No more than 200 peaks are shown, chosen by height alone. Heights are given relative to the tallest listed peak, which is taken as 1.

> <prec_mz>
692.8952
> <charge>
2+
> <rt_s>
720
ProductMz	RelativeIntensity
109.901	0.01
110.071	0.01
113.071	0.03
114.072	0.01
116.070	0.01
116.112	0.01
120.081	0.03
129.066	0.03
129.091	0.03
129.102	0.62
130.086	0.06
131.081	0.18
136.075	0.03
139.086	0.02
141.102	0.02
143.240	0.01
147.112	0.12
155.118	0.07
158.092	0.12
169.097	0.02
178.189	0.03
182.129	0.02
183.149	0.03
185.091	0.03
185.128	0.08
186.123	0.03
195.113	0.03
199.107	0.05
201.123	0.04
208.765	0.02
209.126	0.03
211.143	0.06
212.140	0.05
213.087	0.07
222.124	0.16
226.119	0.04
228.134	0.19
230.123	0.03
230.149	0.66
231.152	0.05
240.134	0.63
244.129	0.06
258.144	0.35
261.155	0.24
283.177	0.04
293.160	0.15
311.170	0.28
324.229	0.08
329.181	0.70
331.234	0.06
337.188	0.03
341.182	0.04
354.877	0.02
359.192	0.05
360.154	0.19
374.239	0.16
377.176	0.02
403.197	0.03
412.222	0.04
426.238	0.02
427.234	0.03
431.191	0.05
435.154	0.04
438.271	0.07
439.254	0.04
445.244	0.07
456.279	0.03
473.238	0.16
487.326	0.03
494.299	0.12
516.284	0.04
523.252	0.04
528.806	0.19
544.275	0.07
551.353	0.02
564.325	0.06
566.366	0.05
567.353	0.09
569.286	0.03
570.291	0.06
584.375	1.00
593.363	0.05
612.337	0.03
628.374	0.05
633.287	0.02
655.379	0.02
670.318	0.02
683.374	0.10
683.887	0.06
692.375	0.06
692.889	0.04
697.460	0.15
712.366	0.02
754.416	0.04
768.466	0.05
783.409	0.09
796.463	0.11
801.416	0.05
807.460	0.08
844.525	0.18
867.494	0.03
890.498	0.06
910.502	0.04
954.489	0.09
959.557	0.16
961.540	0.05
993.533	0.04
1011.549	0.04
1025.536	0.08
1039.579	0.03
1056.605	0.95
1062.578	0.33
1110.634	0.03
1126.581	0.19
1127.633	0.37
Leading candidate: EKAPDFLPLLNK [99%]
Calculated mass: 1383.7762 Da | Precursor error: -0.3 ppm | Neutral mass: 1383.776 Da
Labelled peaks: 120.081: imm. F | 129.102: y1-H2O+ | 130.086: y1-NH3+ | 141.102: int. AP-CO | 147.112: y1+ | 169.097: int. AP | 183.149: int. LP-CO | 185.091: int. PD-CO | 211.143: int. LP | 213.087: int. PD | 228.134: int. LN | 230.149: a2+ | 231.152: a2+ 13C | 240.134: b2-H2O+ | 244.129: y2-NH3+ | 258.144: b2+ | 261.155: y2+ | 311.170: b3-H2O+ | 324.229: int. LPL | 329.181: b3+ | 360.154: int. PDF | 374.239: y3+ | 426.238: b4+ | 431.191: int. APDF | 438.271: int. PLLN | 473.238: int. PDFL | 487.326: y4+ | 523.252: b5-H2O+ | 528.806: y9++ | 564.325: y10++ | 567.353: y5-NH3+ | 570.291: int. PDFLP | 584.375: y5+ | 628.374: y11++ | 670.318: b6-H2O+ | 683.374: int. PDFLPL | 683.887: precursor-H2O++ | 697.460: y6+ | 783.409: b7-H2O+ | 801.416: b7+ | 844.525: y7+ | 959.557: y8+ | 993.533: b9-H2O+ | 1011.549: b9+ | 1039.579: y9-NH3+ | 1056.605: y9+

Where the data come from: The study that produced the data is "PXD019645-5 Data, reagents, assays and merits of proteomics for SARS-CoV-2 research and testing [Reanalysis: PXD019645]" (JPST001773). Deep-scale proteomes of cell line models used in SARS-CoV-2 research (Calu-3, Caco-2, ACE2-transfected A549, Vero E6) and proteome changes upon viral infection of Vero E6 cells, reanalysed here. The sample was digested using trypsin. Analysis was carried out on Orbitrap Fusion Lumos.